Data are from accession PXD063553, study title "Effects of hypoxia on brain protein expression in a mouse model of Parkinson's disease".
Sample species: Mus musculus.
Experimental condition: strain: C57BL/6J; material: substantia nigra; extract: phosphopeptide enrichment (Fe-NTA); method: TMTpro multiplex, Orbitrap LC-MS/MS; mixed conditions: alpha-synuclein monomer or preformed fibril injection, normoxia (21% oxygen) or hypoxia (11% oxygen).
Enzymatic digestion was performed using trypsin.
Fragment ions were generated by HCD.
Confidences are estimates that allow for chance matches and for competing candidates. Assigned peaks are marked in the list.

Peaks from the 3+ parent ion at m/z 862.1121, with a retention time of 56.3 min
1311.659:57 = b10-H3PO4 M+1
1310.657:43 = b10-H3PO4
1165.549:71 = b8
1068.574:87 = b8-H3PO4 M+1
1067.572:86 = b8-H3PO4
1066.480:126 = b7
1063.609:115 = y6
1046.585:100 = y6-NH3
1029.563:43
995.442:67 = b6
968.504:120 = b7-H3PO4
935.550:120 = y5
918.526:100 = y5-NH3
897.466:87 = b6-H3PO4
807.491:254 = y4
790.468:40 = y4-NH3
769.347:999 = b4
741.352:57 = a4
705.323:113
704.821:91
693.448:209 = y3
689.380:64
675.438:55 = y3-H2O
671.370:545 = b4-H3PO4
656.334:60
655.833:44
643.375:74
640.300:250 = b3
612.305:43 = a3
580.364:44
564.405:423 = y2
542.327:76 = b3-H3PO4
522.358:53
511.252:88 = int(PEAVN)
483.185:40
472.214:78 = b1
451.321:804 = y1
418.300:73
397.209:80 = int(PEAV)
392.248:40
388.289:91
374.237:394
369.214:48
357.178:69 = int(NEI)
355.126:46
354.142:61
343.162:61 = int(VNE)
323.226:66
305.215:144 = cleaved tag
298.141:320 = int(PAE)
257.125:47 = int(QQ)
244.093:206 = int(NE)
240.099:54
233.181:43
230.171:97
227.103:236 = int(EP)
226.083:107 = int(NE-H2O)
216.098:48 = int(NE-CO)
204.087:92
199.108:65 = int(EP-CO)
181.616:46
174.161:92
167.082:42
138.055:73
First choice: [+304.2071]-S[+79.9663]PAEPEAVNEIQQNELK[+304.2071]
Conf.: secure
Close rivals: none close
Modifications: a TMTpro tag on the N-terminus, phosphorylation on S1 and a TMTpro tag on K17
Precursor mass error: +2.6 ppm
Matched intensity: 77%
Protein match: Phosphatidylinositide phosphatase SAC2 (Inpp5f, Q8CDA1)
Residues: 1103-1119
Observed mass: 2583.314 Da
Order not fixed by the main ion series: P2-A3, P5-E6, N9-I11